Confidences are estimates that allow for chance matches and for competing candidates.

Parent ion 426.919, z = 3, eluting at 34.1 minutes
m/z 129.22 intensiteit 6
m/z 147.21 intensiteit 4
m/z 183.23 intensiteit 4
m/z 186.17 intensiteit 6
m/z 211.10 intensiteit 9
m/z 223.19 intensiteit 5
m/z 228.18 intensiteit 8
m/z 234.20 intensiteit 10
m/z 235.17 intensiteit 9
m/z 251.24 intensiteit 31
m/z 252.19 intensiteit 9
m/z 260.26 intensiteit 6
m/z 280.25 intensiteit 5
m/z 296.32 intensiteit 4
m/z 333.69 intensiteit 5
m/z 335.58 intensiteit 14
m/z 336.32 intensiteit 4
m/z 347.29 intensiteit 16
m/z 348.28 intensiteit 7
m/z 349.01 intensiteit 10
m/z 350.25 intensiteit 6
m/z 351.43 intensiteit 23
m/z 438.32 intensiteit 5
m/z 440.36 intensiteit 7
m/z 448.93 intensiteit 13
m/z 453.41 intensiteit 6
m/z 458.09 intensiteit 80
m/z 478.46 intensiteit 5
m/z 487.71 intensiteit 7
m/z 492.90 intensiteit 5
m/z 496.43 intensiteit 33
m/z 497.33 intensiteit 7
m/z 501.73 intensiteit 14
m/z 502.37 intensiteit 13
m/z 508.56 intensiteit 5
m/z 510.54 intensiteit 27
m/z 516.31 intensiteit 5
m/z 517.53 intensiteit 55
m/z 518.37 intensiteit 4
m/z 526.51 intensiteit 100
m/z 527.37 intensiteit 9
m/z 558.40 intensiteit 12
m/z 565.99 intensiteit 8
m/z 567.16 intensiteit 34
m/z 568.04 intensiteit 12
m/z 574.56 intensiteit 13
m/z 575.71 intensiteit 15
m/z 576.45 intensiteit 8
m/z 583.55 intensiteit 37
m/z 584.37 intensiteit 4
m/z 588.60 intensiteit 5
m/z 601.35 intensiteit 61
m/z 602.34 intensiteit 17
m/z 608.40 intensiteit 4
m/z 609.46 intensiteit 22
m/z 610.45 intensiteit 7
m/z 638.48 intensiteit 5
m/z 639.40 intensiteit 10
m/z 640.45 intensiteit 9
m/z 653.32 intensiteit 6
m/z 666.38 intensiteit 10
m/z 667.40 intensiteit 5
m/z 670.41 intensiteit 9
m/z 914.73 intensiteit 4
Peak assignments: 147.21: y1, 260.26: y2, 496.43: y4, 609.46: y5, 914.73: y8, 458.09: y8 2+, 526.51: y9 2+, 351.43: y9 3+, 583.55: y10 2+, 228.18: b2, 183.23: b3 2+, 670.41: b6, 335.58: b6 2+, 510.54: b9 2+, 567.16: b10 2+, 211.10: b2-NH3, 347.29: b3-H2O, 653.32: b6-NH3, 497.33: y4 M+1, 610.45: y5 M+1
Match: LNHPAHIVHLK (secure, 99%)
PTMs: none | Formula: C59H95N19O13 | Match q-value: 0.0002 | Residues the ladder does not order: P4-H6, V8-H9

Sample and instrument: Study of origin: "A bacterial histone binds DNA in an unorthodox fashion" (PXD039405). The study tests whether the histone-fold protein Bd0055 is an abundant chromatin component in the predatory bacterium Bdellovibrio bacteriovorus. Label-free proteomics was done on whole cell extracts of attack-phase cells and on sucrose-gradient fractions (soluble top fraction versus nucleoid fraction) to measure protein abundance and nucleoid enrichment. This deposit holds whole cell extract runs and top-fraction runs, each in duplicate. Sample conditions: organism: Bdellovibrio bacteriovorus; material: cells; extract: sucrose gradient top fraction (soluble cytosolic proteins); method: LTQ Orbitrap Velos, CID, 120 min stepped gradient. Proteins were cut into peptides with trypsin. Fragmentation used: CID. Low-resolution MS/MS; allow 0.5 m/z on fragment masses.